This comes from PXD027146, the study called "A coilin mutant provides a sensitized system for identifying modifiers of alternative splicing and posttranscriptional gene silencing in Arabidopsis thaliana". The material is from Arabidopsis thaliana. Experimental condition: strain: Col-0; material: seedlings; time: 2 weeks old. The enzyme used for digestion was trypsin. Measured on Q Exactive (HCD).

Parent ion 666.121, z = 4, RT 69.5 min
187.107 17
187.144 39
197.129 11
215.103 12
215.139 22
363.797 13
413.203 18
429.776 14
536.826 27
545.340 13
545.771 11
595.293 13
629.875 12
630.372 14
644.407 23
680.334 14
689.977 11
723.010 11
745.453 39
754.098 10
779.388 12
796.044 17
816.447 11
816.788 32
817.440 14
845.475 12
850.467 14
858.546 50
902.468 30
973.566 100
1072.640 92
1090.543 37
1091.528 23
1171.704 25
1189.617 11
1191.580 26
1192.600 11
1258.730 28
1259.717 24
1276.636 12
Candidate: LTGMSFRVPTVDVSVVDLTVRLEK
Match probability: 0.90
Modified residues: none
Calculated mass: 2660.4571 Da
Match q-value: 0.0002
Observed mass: 2660.455 Da
Residues whose order the peaks leave open: L1-T2, G3-V11, D12-V13, R21-K24
Interpreted peaks:
187.107 → int(VS)
187.144 → a2
197.129 → b2-18
215.103 → int(VD)
215.139 → b2
413.203 → int(PTVD)
429.776 → y7(2+)
536.826 → y9(2+)
545.340 → y4
629.875 → y11(2+)
630.372 → y11(2+) isotope
644.407 → y5
745.453 → y6
816.447 → y22(3+)
858.546 → y7
902.468 → b17(2+)
973.566 → y8
1072.640 → y9
1171.704 → y10
1189.617 → b11
1258.730 → y11